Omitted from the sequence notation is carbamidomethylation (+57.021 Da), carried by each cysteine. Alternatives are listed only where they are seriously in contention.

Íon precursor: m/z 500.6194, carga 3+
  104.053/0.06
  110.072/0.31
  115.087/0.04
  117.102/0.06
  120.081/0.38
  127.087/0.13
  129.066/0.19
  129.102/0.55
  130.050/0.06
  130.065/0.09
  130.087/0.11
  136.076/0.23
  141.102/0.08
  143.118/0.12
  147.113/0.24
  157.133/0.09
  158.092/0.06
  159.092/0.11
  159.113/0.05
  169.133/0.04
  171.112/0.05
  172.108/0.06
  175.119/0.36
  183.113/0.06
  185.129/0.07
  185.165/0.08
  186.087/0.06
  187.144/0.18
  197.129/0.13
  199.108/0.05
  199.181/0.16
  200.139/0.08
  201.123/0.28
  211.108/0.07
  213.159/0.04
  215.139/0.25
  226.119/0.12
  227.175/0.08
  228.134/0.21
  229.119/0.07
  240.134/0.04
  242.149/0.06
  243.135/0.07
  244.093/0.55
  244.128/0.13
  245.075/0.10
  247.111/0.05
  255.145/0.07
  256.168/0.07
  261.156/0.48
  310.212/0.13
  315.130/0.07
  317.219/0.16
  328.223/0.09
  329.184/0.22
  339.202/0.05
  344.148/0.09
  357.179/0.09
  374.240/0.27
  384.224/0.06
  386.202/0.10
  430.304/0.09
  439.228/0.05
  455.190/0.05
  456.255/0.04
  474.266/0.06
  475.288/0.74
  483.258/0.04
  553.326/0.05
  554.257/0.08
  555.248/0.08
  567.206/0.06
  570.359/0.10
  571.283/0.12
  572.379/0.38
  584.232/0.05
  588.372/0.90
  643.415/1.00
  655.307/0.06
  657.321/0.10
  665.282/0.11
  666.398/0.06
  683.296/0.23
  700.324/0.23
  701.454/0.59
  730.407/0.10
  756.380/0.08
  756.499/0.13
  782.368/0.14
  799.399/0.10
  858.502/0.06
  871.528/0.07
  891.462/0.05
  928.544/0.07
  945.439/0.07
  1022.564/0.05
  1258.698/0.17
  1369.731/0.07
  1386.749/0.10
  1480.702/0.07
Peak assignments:
y1 147.113
y2 261.156
y3 374.240
y4 475.288
y5 588.372
y6 701.454
b2 228.134
b4 456.255
b5 571.283
b6 700.324
b7 799.399
y1-H2O 129.102
y1-NH3 130.087
y2-NH3 244.128
y5-H2O 570.359
b2-NH3 211.108
b4-NH3 439.228
b5-NH3 554.257
b6-NH3 683.296
b7-NH3 782.368
a2 200.139
int. ILT-H2O 310.212
int. ILT 328.223
int. TLN 329.184
int. DEV 344.148
Best hit: VQGK(+43.01)DEVILTLNK
Conf.: good, 90%
Next best: none
Error: +0.6 ppm
Share of listed intensity explained: 40%
Bond coverage: 10 of 12
From protein: DNA-directed RNA polymerase subunit alpha (rpoA, A0A094ZRS5)
Residues: 92-104
Organism: Enterobacter cloacae
Residues the ladder does not order: V1-Q2, G3-K4

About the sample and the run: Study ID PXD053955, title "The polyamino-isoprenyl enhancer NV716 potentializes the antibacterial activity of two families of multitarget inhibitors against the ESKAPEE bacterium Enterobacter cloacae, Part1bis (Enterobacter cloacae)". Species sampled: Enterobacter cloacae. Experimental condition: strain: ATCC 23355; material: cell lysate; extract: streptavidin enrichment of click-labelled proteins. The peptides result from digestion with trypsin. Measurements were performed with Q Exactive Plus as the instrument. Peaks come from MaxQuant's processed lists, in which most multiply charged fragments are given as 1+.